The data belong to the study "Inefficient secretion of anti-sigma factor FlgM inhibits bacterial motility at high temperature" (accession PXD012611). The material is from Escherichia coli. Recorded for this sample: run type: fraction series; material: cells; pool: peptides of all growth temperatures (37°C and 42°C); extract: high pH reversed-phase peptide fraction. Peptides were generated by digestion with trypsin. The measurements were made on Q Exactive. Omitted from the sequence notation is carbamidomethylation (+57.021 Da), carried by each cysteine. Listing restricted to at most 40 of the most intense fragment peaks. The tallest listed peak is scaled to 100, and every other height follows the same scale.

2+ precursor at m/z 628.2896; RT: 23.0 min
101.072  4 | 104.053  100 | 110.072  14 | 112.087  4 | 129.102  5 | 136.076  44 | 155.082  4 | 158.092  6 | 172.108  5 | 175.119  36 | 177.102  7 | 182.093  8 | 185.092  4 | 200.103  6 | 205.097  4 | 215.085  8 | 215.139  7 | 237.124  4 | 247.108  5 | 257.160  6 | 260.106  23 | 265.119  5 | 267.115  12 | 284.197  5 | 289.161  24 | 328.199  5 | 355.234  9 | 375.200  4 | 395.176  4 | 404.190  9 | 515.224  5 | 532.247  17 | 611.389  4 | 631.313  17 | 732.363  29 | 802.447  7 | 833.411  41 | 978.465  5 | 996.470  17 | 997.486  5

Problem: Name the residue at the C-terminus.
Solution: Arginine (R).

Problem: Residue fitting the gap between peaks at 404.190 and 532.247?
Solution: Gap: 128.057 | Match: glutamine (Q) | Residue mass: 128.059

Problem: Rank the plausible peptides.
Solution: AGMYTTVQDGGR [99%]

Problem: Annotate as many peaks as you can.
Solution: a2 at 101.072, M immonium at 104.053, R-NH3 immonium at 112.087, Y immonium at 136.076, y1-NH3 at 158.092, y1 at 175.119, internal-YT-CO at 237.124, internal-YT-H2O at 247.108, b3 at 260.106, internal-YT at 265.119, y3 at 289.161, y4 at 404.190, y5-NH3 at 515.224, y5 at 532.247, y6 at 631.313, y7 at 732.363, y8 at 833.411, y9-H2O at 978.465, y9 at 996.470

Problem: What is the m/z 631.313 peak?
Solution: m/z 631.313 represents y6, namely the last 6 residues (VQDGGR), charge 1+.

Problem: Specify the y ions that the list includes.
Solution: y1, y3, y4, y5, y6, y7, y8 and y9.

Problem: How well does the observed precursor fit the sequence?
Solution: Error in ppm: -1.3 (calculated m/z 628.2904).

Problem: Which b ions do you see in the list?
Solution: b3.